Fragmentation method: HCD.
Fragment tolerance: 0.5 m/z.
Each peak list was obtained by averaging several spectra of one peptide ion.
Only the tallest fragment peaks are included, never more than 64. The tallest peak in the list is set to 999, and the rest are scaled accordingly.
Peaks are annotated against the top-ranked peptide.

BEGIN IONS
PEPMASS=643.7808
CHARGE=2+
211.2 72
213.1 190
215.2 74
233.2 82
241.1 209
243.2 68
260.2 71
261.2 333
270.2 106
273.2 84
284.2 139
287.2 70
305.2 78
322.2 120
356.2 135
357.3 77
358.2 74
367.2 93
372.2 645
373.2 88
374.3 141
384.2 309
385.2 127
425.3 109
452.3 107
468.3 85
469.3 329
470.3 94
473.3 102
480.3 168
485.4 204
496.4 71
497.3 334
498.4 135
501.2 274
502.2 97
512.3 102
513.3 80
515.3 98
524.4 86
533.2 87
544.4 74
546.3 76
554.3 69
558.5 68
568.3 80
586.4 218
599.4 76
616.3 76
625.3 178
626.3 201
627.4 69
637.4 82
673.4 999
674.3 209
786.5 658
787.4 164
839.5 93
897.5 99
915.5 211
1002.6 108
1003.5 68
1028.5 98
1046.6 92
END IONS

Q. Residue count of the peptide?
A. Residues: 10.

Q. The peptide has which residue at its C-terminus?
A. R, arginine.

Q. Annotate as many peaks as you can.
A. y2 +FR 322.2, y3 +Y 485.4, y4 +T 586.4, y5 +S 673.4, y6 +L 786.5, y7 +E 915.5, y8 +M 1046.6, b2 +C(pyrocam)P 241.1, b3 +M 372.2, b4 +E 501.2, y2-17 305.2, y4-18 568.3, y7-18 897.5, y8-18 1028.5, a2 213.1, a4 473.3, b3 13C 373.2, b4 13C 502.2, y5 13C 674.3, y6 13C 787.4

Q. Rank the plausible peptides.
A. C(pyrocam)PMELSTYFR
Match confidence: confident, 99%
Competing matches: -